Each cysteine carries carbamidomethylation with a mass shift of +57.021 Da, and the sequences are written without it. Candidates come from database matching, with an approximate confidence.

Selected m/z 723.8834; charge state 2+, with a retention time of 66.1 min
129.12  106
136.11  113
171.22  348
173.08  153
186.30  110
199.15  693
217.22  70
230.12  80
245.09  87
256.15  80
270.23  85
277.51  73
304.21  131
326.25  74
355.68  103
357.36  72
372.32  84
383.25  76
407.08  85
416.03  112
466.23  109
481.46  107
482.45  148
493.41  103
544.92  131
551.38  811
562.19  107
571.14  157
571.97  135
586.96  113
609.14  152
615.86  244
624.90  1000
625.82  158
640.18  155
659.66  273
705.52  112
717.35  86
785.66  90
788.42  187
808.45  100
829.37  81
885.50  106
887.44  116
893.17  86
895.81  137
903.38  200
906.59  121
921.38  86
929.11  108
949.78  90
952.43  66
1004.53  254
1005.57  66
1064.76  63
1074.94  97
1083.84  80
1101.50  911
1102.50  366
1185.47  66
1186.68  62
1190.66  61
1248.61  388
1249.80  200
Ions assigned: 624.90 = y10^2, 1101.50 = y9, 551.38 = y9^2, 199.15 = b2, 1248.61 = y10, 1102.50 = y9 13C, 171.22 = a2, 1004.53 = y8, 903.38 = y7, 1249.80 = y10 13C, 788.42 = y6 or b7, 304.21 = y2, 885.50 = y7-18 or b8-17, 1005.57 = y8 13C
First choice: VVFPTDENLKER
Confidence: 99%
Explained intensity: 51%
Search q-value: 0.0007
Protein match: Heterogeneous nuclear ribonucleoprotein U (hnrnpub, Q5RHQ7)
Position in protein: 522-533
Precursor neutral mass: 1445.752 Da
Cleavage: one end was not made by the enzyme
Order not shown by the fragments: D6-K10, E11-R12

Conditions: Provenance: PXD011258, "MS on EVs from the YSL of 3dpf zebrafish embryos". The biological material was derived from Danio rerio. Digestion enzyme: trypsin. Instrument and fragmentation method: LTQ Orbitrap, HCD. The fragment scans are low resolution (about ±0.5 m/z).